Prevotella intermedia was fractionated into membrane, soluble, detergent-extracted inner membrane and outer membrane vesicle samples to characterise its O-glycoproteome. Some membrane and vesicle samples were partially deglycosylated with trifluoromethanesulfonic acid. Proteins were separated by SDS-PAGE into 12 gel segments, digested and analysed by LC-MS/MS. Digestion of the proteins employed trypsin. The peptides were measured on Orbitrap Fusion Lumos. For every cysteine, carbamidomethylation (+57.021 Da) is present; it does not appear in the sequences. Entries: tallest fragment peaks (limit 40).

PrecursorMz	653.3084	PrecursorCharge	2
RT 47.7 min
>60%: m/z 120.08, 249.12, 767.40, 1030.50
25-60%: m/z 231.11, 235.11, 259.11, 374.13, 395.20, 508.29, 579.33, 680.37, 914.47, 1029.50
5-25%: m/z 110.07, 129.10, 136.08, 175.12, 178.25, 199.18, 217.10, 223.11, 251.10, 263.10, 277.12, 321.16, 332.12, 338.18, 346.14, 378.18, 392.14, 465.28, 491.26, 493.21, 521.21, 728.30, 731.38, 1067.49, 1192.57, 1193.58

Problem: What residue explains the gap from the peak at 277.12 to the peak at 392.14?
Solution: Here the gap is 115.02, a match for aspartate (D) with its residue mass of 115.03.

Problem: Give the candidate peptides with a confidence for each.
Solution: EFDFSTALGYR (confident)

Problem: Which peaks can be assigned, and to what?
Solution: 175.12: y1 +R, 338.18: y2 +Y, 395.20: y3 +G, 508.29: y4 +L, 579.33: y5 +A, 680.37: y6 +T, 767.40: y7 +S, 914.47: y8 +F, 1029.50: y9 +D, 277.12: b2 +EF, 392.14: b3 +D, 321.16: y2-NH3, 378.18: y3-NH3, 491.26: y4-NH3, 259.11: b2-H2O, 374.13: b3-H2O, 521.21: b4-H2O, 249.12: a2, 217.10: int FS-H2O, 235.11: int FS, 263.10: int FD, 120.08: immonium F, 136.08: immonium Y, 1030.50: y9 isotope

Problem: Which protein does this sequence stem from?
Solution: TonB-dependent receptor (CTM50_08075, A0A2D3NC41), residues 234 to 244; the same sequence is also encoded elsewhere (other genes: 12).

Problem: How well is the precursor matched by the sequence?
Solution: The mass error is -1.1 ppm, as the calculated m/z is 653.3091.